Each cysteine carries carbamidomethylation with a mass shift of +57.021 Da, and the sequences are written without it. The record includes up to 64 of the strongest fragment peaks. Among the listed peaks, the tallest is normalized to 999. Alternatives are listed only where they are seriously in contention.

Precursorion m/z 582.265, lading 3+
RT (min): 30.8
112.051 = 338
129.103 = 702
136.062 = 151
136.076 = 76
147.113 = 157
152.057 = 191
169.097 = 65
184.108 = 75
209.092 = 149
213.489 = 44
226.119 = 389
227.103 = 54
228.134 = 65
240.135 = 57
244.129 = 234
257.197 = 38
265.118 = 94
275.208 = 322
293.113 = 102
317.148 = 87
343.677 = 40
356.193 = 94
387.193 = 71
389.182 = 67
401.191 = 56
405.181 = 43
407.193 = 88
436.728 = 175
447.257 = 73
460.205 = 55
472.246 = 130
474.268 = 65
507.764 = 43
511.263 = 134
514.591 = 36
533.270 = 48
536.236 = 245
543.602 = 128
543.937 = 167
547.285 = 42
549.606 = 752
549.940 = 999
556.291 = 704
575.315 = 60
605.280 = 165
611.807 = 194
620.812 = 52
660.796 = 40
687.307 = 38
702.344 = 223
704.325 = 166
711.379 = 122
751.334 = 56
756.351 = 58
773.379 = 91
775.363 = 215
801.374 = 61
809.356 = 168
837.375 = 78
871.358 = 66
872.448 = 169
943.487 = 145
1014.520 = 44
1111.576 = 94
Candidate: DKYEPAAVS[Phospho]EQGDKK, probability 99%
Modified residues: phosphorylation on S9
Matched intensity: 74%
Backbone bonds with an ion: 11 of 14
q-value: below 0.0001
Neutral mass: 1743.773 Da
Order taken from the database: D1-K2, S9-E10, G12-D13
Matched peaks:
129.103,y1-H2O
136.076,Imm-Y
147.113,y1
169.097,internal PA
226.119,b2-H2O
227.103,b2-NH3
240.135,internal PAA
244.129,b2
257.197,y2-H2O
265.118,internal YE-CO
275.208,y2
293.113,internal YE
317.148,b5^2+
343.677,y6-H2O^2+
387.193,y7-H3PO4^2+
389.182,b3-H2O
407.193,b3
436.728,y8-H3PO4^2+
447.257,y4
472.246,y9-H3PO4^2+
507.764,y10-H3PO4^2+
536.236,b4
549.606,precursor-H3PO4^3+
549.940,precursor-H3PO4^3+ 13C
556.291,y11-H3PO4^2+
575.315,y5
605.280,y11^2+
620.812,y12-H3PO4^2+
660.796,y12-H2O^2+
702.344,y13-H3PO4^2+
704.325,b6
751.334,y13^2+
773.379,y7-H3PO4
775.363,b7
871.358,y7
872.448,y8-H3PO4
943.487,y9-H3PO4
1014.520,y10-H3PO4
1111.576,y11-H3PO4

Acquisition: Sample origin: Homo sapiens. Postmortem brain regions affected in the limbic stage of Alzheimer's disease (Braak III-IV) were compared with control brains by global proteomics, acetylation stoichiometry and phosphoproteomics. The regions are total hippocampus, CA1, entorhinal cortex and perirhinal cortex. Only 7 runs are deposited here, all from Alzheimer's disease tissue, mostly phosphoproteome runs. Conditions of this sample: material: brain tissue, entorhinal cortex; clinical group: Alzheimer's disease (Braak stage III-IV); extract: Fe(III)-IMAC phosphopeptide enrichment. Digestion protease: trypsin. Instrument used: Q Exactive HF. Fragmentation used: HCD.